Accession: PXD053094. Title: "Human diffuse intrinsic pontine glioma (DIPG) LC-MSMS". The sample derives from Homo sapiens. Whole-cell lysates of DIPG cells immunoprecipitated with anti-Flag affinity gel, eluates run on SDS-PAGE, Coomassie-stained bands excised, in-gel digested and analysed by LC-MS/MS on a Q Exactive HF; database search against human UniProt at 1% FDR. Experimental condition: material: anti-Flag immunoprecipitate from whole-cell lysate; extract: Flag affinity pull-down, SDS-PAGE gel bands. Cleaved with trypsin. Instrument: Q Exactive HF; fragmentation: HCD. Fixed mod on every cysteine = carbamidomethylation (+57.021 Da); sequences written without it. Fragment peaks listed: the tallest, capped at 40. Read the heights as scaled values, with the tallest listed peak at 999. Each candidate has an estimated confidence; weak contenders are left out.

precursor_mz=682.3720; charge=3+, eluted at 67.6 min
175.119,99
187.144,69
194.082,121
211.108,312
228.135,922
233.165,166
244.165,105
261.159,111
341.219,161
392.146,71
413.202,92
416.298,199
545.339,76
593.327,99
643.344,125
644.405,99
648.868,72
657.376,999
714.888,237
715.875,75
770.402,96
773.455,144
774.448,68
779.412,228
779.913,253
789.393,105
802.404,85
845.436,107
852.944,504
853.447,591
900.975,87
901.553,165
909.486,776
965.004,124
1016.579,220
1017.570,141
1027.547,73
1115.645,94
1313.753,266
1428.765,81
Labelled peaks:
- 416.298: y3 +IRK
- 545.339: y4 +E
- 644.405: y5 +V
- 773.455: y6 +E
- 901.553: y7 +K
- 1016.579: y8 +D
- 1115.645: y9 +V
- 1313.753: y11 +PT
- 657.376: y11^2
- 1428.765: y12 +D
- 714.888: y12^2
- 779.412: y13^2 +E
- 852.944: y14^2 +F
- 909.486: y15^2 +L
- 228.135: b2 +VQ
- 341.219: b3 +L
- 648.868: y11-17^2
- 770.402: y13-18^2
- 900.975: y15-17^2
- 965.004: y16-17^2
- 211.108: b2-17
- 233.165: int. LF-28
- 261.159: int. LF
- 392.146: int. FED
- 413.202: int. DPTV
- 779.913: y13^2 isotope
- 853.447: y14^2 isotope
Matches:
1) VQLFEDPTVDKEVEIRK | very strong
Elemental formula: C91H149N23O30
Theoretical neutral mass: 2044.0841 Da
Error: +4.9 ppm
Backbone bonds with an ion: 12 of 16
Observed mass: 2044.094 Da
Stretches of unproven order: V1-Q2, P7-T8, I15-K17